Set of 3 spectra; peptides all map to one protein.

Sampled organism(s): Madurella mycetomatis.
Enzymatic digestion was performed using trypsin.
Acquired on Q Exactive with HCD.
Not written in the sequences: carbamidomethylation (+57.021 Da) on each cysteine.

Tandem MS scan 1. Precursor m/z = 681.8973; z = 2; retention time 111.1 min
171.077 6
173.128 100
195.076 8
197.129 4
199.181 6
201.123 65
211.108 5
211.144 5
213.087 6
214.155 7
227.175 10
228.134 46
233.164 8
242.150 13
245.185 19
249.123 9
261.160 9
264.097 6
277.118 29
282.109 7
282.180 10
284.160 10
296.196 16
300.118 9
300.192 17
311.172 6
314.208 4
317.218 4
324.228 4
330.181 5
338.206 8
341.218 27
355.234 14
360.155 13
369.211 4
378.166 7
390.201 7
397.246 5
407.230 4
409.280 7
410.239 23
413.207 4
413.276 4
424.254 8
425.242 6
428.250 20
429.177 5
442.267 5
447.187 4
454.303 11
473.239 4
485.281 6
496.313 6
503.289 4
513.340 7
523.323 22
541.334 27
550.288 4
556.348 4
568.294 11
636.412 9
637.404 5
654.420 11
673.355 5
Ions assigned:
173.128 → a2+
201.123 → b2+
214.155 → internal-QL-CO
227.175 → y2-H2O+
228.134 → internal-VQ
233.164 → internal-LF-CO
242.150 → internal-QL
245.185 → y2+
249.123 → internal-FE-CO
261.160 → internal-LF
277.118 → internal-FE
282.180 → b3-H2O+
300.192 → b3+
314.208 → y3-H2O+
341.218 → internal-IVQ
355.234 → internal-QLL
360.155 → internal-FET-H2O
378.166 → internal-FET
390.201 → internal-LFE
410.239 → b4-H2O+
428.250 → b4+
454.303 → internal-IVQL
503.289 → internal-LLFE
513.340 → a5+
523.323 → b5-H2O+
541.334 → b5+
636.412 → b6-H2O+
654.420 → b6+
Possible sequences: {"SIVQLLFETSLL": "confident"}

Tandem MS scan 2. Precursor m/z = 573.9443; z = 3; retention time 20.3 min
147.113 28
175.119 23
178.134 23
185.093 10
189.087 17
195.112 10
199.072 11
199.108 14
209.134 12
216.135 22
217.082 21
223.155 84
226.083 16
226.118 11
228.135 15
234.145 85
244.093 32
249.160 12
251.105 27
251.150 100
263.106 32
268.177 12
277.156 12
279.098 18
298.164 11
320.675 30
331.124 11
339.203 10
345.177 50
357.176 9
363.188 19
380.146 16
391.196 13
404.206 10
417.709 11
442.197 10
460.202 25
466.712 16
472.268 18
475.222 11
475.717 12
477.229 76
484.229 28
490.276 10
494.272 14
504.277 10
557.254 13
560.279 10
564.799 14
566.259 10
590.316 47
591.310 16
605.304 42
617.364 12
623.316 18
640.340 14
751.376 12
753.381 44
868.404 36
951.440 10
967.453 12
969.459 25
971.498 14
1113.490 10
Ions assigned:
147.113 → y1+
189.087 → internal-TD-CO
199.072 → internal-TD-H2O
216.135 → y2-H2O+
217.082 → internal-TD
223.155 → a2+
226.083 → internal-NE-H2O
228.135 → internal-LN
234.145 → y2+
244.093 → internal-NE
249.160 → internal-YL-CO
251.105 → internal-DY-CO
251.150 → b2+
277.156 → internal-YL
279.098 → internal-DY
331.124 → internal-NES
345.177 → y3-H2O+
357.176 → internal-LNE
363.188 → y3+
380.146 → internal-TDY
391.196 → internal-YLN
417.709 → b7-H2O++
460.202 → y4-NH3+
475.222 → b8-H2O++
475.717 → b8-NH3++
477.229 → y4+
484.229 → b8++
494.272 → b4+
557.254 → b9-NH3++
590.316 → y5+
605.304 → b5-H2O+
623.316 → b5+
751.376 → b6+
753.381 → y6+
868.404 → y7+
951.440 → y8-H2O+
967.453 → b8+
969.459 → y8+
1113.490 → b9-NH3+
Possible sequences: {"HLKDEQTDYLNESK": "confident"}

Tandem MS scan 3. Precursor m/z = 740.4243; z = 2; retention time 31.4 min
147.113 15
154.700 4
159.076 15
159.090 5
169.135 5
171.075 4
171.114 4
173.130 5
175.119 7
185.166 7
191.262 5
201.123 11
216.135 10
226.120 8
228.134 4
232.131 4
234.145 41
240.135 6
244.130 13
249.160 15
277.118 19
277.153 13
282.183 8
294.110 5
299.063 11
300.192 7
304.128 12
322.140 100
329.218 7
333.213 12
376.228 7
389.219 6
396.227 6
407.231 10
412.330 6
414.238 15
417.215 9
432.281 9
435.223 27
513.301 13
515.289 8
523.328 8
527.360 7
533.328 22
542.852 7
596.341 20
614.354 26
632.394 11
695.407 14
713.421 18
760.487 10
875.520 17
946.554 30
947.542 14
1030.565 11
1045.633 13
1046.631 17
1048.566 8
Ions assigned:
147.113 → y1+
159.076 → b2+
171.114 → internal-VA
173.130 → internal-VT-CO
201.123 → internal-VT
216.135 → y2-H2O+
234.145 → y2+
244.130 → internal-DK
249.160 → internal-YL-CO
277.153 → internal-YL
282.183 → internal-VTV-H2O
300.192 → internal-VTV
304.128 → b3-H2O+
322.140 → b3+
329.218 → internal-KVT
333.213 → y3+
407.231 → a4+
417.215 → b4-H2O+
432.281 → y4+
435.223 → b4+
533.328 → y5+
632.394 → y6+
760.487 → y7+
875.520 → y8+
946.554 → y9+
1030.565 → b10-H2O+
1045.633 → y10+
1048.566 → b10+
Possible sequences: {"SAYLVADKVTVVSK": "confident"}

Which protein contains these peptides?
Heat shock protein 90 (MMYC01_207924, A0A175VT02).

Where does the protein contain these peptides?
SAYLVADKVTVVSK (125-138), HLKDEQTDYLNESK (175-188), SIVQLLFETSLL (635-646).

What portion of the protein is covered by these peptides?
6% of the sequence (40 out of 703 residues).